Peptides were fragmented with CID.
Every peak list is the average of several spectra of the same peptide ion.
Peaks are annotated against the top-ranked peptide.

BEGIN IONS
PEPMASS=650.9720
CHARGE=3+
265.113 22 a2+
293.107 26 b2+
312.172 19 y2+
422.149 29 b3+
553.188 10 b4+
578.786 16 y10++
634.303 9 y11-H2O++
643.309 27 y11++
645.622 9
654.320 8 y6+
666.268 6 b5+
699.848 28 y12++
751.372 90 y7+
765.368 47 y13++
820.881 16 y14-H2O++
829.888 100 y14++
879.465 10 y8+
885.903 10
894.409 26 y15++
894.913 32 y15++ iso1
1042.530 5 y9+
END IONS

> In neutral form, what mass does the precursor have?
In daltons, 1949.894, from (m/z − 1.00728) × 3.

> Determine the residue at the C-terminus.
R, arginine.

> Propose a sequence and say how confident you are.
YEEMLENYKPGLGDHR (confidence 0.99)

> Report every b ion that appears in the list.
b2, b3, b4 and b5.

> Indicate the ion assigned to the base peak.
m/z 829.888 represents y14++, namely the last 14 residues (EMLENYKPGLGDHR), charge 2+.

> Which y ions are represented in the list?
y2, y6, y7, y8, y9, y10, y11, y12, y13, y14 and y15.

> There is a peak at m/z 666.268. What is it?
It is b5+ at m/z 666.268: the first 5 residues (YEEML), charge 1+.